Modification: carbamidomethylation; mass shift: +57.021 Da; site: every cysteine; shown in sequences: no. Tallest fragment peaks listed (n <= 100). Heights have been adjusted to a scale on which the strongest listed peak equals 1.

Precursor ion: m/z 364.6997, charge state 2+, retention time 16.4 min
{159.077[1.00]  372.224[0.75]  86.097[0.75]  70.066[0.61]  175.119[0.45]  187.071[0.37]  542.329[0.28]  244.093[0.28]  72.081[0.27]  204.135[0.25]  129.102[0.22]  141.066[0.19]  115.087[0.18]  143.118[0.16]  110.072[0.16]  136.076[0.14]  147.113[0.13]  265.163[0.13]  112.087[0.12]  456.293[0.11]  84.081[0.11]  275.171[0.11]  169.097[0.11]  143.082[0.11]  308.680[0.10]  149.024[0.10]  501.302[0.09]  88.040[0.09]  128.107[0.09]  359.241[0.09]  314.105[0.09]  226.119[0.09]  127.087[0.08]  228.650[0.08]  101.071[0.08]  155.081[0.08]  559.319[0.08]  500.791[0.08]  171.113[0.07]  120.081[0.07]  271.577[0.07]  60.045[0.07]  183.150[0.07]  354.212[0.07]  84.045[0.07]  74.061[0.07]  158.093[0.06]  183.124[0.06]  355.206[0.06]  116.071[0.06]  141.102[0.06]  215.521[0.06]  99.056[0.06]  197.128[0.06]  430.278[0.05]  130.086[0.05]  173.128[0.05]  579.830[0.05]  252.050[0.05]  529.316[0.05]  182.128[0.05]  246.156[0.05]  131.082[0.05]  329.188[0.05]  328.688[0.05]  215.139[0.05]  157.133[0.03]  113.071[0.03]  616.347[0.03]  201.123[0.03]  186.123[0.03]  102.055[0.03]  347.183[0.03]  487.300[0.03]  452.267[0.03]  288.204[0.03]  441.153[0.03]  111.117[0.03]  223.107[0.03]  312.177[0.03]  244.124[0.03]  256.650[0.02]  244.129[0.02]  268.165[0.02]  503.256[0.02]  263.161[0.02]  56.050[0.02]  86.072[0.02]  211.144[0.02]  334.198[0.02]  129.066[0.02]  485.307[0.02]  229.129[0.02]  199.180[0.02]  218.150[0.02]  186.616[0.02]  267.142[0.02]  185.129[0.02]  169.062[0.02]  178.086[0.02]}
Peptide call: DAGLPAGK
Match confidence: 99%
Modified residues: none
Elemental formula: C31H53N9O11
Monoisotopic mass: 727.3865 Da
Explained intensity: 55%
Bond coverage: 6 of 7
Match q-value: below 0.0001
Measured neutral mass: 727.385 Da
Stretches of unproven order: D1-A2
What each peak is:
m/z 70.07: Imm-P
m/z 84.08: Imm-K-NH3
m/z 86.10: Imm-L/I
m/z 88.04: a1
m/z 101.07: int AG-CO
m/z 129.07: int AG
m/z 129.10: y1-H2O
m/z 130.09: y1-NH3
m/z 141.10: int PA-CO
m/z 143.12: int GL-CO
m/z 147.11: y1
m/z 159.08: a2
m/z 169.06: b2-H2O
m/z 169.10: int PA
m/z 171.11: int GL
m/z 183.15: int LP-CO
m/z 186.12: y2-H2O
m/z 186.62: y4^2
m/z 187.07: b2
m/z 204.14: y2
m/z 211.14: int LP
m/z 226.12: int PAG
m/z 244.09: b3
m/z 268.17: int GLP
m/z 275.17: y3
m/z 354.21: y4-H2O
m/z 372.22: y4
m/z 485.31: y5
m/z 542.33: y6

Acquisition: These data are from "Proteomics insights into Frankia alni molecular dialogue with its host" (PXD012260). Sample origin: Frankia alni ACN14a. The sample: strain: ACN14a. Enzymatic digestion was performed using trypsin. Recorded on Q Exactive.